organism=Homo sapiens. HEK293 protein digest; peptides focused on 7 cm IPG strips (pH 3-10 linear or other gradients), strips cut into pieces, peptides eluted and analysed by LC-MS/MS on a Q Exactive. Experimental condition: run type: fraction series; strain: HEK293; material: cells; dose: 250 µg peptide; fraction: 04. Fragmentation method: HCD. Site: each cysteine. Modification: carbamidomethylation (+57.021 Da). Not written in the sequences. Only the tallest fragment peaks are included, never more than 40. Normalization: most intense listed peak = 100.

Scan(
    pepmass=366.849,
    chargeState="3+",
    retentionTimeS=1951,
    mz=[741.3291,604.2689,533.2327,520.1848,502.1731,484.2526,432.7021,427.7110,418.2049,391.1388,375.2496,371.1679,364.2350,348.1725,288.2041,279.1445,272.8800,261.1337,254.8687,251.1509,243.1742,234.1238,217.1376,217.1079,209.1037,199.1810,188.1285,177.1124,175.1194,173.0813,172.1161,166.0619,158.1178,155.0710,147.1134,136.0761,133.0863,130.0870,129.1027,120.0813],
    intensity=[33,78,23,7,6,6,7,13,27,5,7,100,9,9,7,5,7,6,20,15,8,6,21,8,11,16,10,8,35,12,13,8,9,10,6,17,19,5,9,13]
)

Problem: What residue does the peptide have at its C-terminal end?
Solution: Arginine [R].

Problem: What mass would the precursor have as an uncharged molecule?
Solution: Take the m/z, subtract 1.00728, multiply what remains by 3, and you get 1097.525 Da.

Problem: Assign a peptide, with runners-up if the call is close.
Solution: MLIHADQDR
ID confidence: very strong

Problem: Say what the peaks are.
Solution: 175.1194 (y1) | 209.1037 (int HA) | 217.1376 (a2) | 251.1509 (int IH) | 364.2350 (int LIH) | 371.1679 (y6++) | 418.2049 (y3) | 427.7110 (y7++) | 484.2526 (y8++) | 533.2327 (y4) | 604.2689 (y5) | 741.3291 (y6)

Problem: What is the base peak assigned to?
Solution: m/z 371.1679: y6++, the last 6 residues (HADQDR), charge 2+.

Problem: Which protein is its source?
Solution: Coatomer subunit beta (COPB1, P53618), residues 196 to 204.